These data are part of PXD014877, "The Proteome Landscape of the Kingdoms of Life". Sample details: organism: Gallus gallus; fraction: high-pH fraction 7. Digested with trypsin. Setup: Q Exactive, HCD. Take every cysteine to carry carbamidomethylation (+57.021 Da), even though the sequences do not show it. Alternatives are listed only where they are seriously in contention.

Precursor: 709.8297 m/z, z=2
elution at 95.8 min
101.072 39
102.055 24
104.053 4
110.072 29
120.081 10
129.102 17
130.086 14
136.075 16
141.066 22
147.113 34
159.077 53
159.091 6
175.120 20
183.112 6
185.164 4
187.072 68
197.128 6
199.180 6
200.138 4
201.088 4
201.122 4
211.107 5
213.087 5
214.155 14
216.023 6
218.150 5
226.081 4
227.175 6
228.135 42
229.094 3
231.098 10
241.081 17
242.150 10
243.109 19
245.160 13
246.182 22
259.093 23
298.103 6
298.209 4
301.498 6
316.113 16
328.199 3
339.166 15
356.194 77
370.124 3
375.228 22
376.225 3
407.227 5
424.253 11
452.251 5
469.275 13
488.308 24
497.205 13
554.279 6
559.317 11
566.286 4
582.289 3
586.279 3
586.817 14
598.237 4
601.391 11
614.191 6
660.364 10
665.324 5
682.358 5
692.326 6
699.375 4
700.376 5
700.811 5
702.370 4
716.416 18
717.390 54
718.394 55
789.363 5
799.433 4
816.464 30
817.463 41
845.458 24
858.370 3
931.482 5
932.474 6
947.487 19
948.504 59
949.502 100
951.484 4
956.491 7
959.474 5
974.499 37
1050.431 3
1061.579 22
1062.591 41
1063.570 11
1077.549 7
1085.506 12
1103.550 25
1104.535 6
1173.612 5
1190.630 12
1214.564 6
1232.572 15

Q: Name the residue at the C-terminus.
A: Lysine (K).

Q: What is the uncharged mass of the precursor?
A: Evaluating 2 × (m/z − 1.00728) gives 1417.645 Da.

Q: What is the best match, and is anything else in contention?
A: {"GEEEEEN(+0.98)ILEVK": "99%"}

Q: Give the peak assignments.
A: 102.055 Imm-E, 129.102 y1-H2O, 130.086 y1-NH3, 147.113 y1, 159.077 a2, 187.072 b2, 246.182 y2, 298.103 b3-H2O, 316.113 b3, 375.228 y3, 488.308 y4, 601.391 y5, 700.811 prec-H2O++, 716.416 y6, 845.458 y7, 956.491 y8-H2O, 974.499 y8, 1103.550 y9, 1214.564 y10-H2O, 1232.572 y10